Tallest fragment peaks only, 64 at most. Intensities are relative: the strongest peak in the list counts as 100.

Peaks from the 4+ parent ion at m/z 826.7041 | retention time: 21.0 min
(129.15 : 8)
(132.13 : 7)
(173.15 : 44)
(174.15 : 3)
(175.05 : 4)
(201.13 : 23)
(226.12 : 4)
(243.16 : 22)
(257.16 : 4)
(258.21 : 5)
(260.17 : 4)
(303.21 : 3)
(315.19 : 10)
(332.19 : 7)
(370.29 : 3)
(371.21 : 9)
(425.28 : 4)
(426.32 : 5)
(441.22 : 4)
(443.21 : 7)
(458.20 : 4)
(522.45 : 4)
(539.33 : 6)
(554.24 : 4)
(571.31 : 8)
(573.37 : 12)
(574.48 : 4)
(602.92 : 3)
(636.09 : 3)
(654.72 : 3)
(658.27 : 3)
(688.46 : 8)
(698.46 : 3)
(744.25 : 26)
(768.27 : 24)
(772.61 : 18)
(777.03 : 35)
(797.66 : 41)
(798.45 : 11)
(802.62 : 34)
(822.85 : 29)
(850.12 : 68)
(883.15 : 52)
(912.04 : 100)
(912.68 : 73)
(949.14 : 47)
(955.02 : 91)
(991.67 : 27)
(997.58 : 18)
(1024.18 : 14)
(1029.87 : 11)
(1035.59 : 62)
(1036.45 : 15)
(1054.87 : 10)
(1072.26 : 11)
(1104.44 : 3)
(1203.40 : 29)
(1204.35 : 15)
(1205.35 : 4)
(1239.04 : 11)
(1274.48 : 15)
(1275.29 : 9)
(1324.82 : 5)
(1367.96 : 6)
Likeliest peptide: TVNQQSVAAPTVKEEKPPEKVINKDVGIER
Confidence: 99%
PTMs: none | Molecular formula: C143H243N41O48 | Mass error: +1.2 ppm
Ions assigned: 175.05 y1 +R; 573.37 y5; 688.46 y6 +D; 522.45 y9^2+ +INK; 797.66 y14^2+; 1054.87 y18^2+; 1104.44 y19^2+ +V; 1203.40 y21^2+ +PT; 802.62 y21^3+; 1239.04 y22^2+ +A; 1274.48 y23^2+ +A; 850.12 y23^3+; 883.15 y24^3+ +V; 912.04 y25^3+ +S; 955.02 y26^3+ +Q; 997.58 y27^3+ +Q; 1035.59 y28^3+ +N; 201.13 b2 +TV; 315.19 b3 +N; 443.21 b4 +Q; 571.31 b5 +Q; 658.27 b6 +S; 1324.82 b13; 425.28 b4-18; 426.32 b4-17; 554.24 b5-17; 173.15 a2; 574.48 y5 13C

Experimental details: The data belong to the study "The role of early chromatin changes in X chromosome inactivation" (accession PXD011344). Species sampled: Mus musculus. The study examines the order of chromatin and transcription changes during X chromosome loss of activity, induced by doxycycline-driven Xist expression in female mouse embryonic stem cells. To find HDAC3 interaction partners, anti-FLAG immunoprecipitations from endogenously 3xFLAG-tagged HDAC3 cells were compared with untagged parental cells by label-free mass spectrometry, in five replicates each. Experimental condition: strain: TX1072 female embryonic stem cell line or derived clone; material: embryonic stem cell nuclear extract; extract: anti-FLAG immunoprecipitation, on-bead digest. Proteins were cut into peptides with trypsin. Instrument = Orbitrap Fusion; fragmentation = HCD. MS2 resolution: low (0.5 m/z tolerance).